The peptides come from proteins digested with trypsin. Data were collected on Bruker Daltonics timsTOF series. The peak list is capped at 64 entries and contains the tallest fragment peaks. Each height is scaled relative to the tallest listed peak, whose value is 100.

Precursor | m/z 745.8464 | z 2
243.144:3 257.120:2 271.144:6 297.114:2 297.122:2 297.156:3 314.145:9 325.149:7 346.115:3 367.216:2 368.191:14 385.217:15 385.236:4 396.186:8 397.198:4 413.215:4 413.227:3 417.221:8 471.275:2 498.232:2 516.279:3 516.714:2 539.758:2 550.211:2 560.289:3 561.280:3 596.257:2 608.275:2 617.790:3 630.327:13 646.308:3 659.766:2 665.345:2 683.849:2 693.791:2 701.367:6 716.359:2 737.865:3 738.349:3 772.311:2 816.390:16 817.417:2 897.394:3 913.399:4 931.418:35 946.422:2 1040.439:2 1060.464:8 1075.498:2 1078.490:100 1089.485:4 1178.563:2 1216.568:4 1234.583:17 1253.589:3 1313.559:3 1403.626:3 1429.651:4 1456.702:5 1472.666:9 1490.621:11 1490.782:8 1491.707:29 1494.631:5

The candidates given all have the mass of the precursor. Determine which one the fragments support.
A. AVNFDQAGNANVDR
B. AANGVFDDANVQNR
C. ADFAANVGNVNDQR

Which one? B, AANGVFDDANVQNR. Looking at matched b and y ions, we get 1 for A, 14 for B and 0 for C.

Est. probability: 0.99
Explained peaks: b3 = 257.120; b4-NH3 = 297.122; b4 = 314.145; a5 = 385.217; b5-NH3 = 396.186; b5 = 413.215; y3 = 417.221; y4 = 516.279; y9^2 = 539.758; b6 = 560.289; y11^2 = 617.790; y5 = 630.327; y6 = 701.367; b8-H2O = 772.311; y7 = 816.390; y8-H2O = 913.399; y8 = 931.418; y9-H2O = 1060.464; y9 = 1078.490; y11-H2O = 1216.568; y11 = 1234.583